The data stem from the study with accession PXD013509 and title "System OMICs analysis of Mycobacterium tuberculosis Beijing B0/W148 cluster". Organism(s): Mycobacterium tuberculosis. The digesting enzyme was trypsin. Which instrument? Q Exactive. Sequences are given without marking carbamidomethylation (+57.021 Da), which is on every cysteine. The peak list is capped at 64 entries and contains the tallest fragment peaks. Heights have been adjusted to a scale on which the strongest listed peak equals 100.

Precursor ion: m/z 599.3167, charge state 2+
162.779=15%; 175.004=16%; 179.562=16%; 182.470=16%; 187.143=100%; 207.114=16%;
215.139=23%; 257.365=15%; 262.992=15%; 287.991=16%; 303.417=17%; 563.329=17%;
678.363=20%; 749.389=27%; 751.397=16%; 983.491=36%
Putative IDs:
  TLSFADFLQR | 90%
Share of listed intensity explained: 58% | Cleavages seen: 4 of 9 | Precursor neutral mass: 1196.619 Da | Stretches of unproven order: T1-L2, S3-F4, F7-R10
Peak labels: 563.329: y4, 678.363: y5, 749.389: y6, 983.491: y8, 215.139: b2, 187.143: a2